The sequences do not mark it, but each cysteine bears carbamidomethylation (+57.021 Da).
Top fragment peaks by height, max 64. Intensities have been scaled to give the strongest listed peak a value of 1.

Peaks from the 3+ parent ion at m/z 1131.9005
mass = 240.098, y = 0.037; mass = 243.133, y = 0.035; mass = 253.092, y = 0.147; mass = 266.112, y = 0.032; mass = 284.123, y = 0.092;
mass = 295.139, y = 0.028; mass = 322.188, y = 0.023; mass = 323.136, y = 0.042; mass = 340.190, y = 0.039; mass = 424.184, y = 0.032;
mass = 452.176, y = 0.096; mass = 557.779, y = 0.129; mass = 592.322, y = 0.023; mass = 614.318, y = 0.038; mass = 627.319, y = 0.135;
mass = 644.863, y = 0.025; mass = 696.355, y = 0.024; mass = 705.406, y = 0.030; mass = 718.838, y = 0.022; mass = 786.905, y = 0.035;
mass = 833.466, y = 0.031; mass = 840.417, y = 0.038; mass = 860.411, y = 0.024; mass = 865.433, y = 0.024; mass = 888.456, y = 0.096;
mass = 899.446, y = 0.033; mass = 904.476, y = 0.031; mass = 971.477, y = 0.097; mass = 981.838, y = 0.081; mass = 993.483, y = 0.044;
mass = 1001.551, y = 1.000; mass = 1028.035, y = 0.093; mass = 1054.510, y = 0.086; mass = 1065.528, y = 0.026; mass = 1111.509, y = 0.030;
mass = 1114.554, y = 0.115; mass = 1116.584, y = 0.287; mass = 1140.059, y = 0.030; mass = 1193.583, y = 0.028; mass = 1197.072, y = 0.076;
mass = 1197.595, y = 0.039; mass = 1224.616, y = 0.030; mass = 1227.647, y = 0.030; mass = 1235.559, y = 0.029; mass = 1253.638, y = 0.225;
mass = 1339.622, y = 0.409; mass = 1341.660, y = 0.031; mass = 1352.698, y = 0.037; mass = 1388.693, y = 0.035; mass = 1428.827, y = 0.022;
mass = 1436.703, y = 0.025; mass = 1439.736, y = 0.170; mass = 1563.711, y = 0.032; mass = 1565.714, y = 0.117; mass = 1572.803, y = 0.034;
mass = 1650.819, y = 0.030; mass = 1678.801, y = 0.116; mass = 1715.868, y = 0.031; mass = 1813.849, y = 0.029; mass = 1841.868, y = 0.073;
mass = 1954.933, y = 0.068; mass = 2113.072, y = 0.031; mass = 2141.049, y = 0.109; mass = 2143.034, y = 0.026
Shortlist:
1. (-17.03)-QGPGEPPPRPDLDPELYLSVHDPAGALQAAFR (confident, 99%)
Modifications: cyclisation to pyroglutamate on the N-terminus
Calculated monoisotopic mass: 3392.6790 Da
Error: +0.2 ppm
Explained intensity: 73%
Backbone bonds with an ion: 20 of 31
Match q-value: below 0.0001
Precursor neutral mass: 3392.680 Da
Residues the ladder does not order: Q1-P3, P6-R9, P10-D11, P23-A24, G25-A26, Q28-A30, F31-R32
Interpreted peaks: {"322.188": "y2", "592.322": "y5", "705.406": "y6", "833.466": "y8", "1001.551": "y10", "1116.584": "y11", "1253.638": "y12", "627.319": "y12++", "1352.698": "y13", "1439.736": "y14", "1715.868": "y16", "1028.035": "y19++", "266.112": "b3", "323.136": "b4", "452.176": "b5", "899.446": "b9", "1111.509": "b11", "1224.616": "b12", "1339.622": "b13", "1436.703": "b14", "718.838": "b14++", "1565.714": "b15", "1678.801": "b16", "1841.868": "b17", "1954.933": "b18", "2141.049": "b20", "1197.072": "b22++", "295.139": "a4", "424.184": "a5", "1650.819": "a16", "243.133": "internal-EL", "253.092": "internal-HD", "284.123": "internal-PGE"}

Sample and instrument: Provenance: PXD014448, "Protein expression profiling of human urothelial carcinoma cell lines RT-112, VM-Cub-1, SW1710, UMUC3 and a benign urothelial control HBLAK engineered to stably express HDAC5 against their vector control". Sampled organism(s): Homo sapiens. The sample: strain: RT-112; material: cultured cells; genotype: empty vector control; health: urothelial carcinoma; medium: DMEM GlutaMAX with 10% fetal calf serum. The digesting enzyme was trypsin. Acquired on Q Exactive with HCD.